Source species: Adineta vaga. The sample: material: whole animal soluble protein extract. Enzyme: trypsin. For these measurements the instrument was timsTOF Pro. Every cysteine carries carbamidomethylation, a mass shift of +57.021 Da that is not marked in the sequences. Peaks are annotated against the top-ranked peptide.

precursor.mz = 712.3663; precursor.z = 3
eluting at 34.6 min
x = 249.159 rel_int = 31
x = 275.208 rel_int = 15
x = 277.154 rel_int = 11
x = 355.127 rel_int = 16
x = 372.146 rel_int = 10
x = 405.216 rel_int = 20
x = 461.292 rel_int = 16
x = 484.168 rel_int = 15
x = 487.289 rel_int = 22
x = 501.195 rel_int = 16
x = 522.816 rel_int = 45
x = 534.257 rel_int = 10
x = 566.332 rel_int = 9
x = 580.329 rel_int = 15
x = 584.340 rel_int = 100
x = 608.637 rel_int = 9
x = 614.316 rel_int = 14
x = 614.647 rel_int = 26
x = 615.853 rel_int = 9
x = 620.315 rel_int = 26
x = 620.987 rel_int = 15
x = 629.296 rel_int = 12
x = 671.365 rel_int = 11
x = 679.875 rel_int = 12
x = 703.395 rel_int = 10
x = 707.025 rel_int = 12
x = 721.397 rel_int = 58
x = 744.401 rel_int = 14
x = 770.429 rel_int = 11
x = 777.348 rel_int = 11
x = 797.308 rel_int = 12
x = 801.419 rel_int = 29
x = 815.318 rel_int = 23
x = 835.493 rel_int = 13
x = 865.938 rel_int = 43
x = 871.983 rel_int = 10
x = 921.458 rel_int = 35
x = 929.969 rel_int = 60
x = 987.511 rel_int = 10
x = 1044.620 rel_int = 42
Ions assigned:
mz,ion
275.208,y2
487.289,y4
584.340,y5
721.397,y6
1044.620,y9
522.816,y9^2+
580.329,y10^2+
615.853,y11^2+
679.875,y12^2+
744.401,y13^2+
801.419,y14^2+
865.938,y15^2+
929.969,y16^2+
620.315,y16^3+
277.154,b2
405.216,b3
534.257,b4
777.348,b6
566.332,y5-H2O
703.395,y6-H2O
671.365,y12-NH3^2+
921.458,y16-NH3^2+
249.159,a2
501.195,internal QENE
What it could be:
- YIQENEQADPLIHPPDKK | firm, 99%
PTMs: none
Molecular formula: C95H147N25O31
Precursor mass error: +3.6 ppm
Matched intensity: 74%
Measured neutral mass: 2134.077 Da
Residues whose order the peaks leave open: Y1-I2, P10-I12, P15-D16